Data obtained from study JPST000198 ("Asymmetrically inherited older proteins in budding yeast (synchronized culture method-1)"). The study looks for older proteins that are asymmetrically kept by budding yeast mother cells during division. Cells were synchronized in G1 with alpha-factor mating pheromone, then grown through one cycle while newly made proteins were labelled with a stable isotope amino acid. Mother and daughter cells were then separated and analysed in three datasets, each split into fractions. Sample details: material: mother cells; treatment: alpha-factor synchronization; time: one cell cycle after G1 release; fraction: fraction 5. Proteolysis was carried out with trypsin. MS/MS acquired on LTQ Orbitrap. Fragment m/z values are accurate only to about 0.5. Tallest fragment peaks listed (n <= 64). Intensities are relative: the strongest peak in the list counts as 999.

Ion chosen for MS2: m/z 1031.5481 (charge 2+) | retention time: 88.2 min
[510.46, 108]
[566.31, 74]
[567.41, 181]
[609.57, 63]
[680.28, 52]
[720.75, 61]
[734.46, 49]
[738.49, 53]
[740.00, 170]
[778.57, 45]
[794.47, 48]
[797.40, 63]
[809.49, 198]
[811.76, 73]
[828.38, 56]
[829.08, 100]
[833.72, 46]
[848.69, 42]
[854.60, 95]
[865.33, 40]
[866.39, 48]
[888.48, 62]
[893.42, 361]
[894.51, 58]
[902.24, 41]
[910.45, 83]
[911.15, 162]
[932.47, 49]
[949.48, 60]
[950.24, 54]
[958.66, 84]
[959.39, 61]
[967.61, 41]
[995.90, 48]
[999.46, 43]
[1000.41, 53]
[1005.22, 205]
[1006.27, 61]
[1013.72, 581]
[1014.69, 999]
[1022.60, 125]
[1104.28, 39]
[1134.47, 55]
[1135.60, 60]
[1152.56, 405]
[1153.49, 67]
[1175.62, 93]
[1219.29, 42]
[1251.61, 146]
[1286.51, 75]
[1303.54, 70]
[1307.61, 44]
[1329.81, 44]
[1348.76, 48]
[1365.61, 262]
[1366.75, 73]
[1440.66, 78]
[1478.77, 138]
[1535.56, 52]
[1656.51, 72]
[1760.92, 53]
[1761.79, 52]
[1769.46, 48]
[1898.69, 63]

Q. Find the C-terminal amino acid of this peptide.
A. The residue is lysine (K).

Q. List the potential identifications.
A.
  QLLNDLNVNNDAEVLIHK (almost certain, 99%)

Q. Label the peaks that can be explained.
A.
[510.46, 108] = y4
[566.31, 74] = b5-H2O
[567.41, 181] = unknown
[609.57, 63] = unknown
[680.28, 52] = b6-NH3
[720.75, 61] = unknown
[734.46, 49] = unknown
[738.49, 53] = y6
[740.00, 170] = y13++
[778.57, 45] = unknown
[794.47, 48] = b7-NH3
[797.40, 63] = y14++
[809.49, 198] = y7
[811.76, 73] = unknown
[828.38, 56] = unknown
[829.08, 100] = unknown
[833.72, 46] = unknown
[848.69, 42] = unknown
[854.60, 95] = y15++
[865.33, 40] = unknown
[866.39, 48] = unknown
[888.48, 62] = unknown
[893.42, 361] = b8-NH3
[894.51, 58] = b8-NH3 isotope
[902.24, 41] = unknown
[910.45, 83] = b8
[911.15, 162] = y16++
[932.47, 49] = unknown
[949.48, 60] = unknown
[950.24, 54] = unknown
[958.66, 84] = b17++ or y17-H2O++
[959.39, 61] = unknown
[967.61, 41] = y17++
[995.90, 48] = unknown
[999.46, 43] = unknown
[1000.41, 53] = unknown
[1005.22, 205] = unknown
[1006.27, 61] = unknown
[1013.72, 581] = unknown
[1014.69, 999] = unknown
[1022.60, 125] = precursor-H2O++
[1104.28, 39] = unknown
[1134.47, 55] = y10-H2O
[1135.60, 60] = y10-NH3
[1152.56, 405] = y10
[1153.49, 67] = y10 isotope
[1175.62, 93] = unknown
[1219.29, 42] = unknown
[1251.61, 146] = y11
[1286.51, 75] = unknown
[1303.54, 70] = unknown
[1307.61, 44] = b12-NH3
[1329.81, 44] = unknown
[1348.76, 48] = unknown
[1365.61, 262] = y12
[1366.75, 73] = y12 isotope
[1440.66, 78] = unknown
[1478.77, 138] = y13
[1535.56, 52] = unknown
[1656.51, 72] = unknown
[1760.92, 53] = b16-H2O
[1761.79, 52] = unknown
[1769.46, 48] = unknown
[1898.69, 63] = unknown

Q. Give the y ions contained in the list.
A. y4, y6, y7, y10, y11, y12, y13, y14, y15, y16 and y17.

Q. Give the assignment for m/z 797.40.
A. m/z 797.40 is assigned as y14++, that is, the last 14 residues (DLNVNNDAEVLIHK), charge 2+.

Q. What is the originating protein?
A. Peroxisomal membrane protein PEX25 (PEX25, Q02969), residues 309 to 326.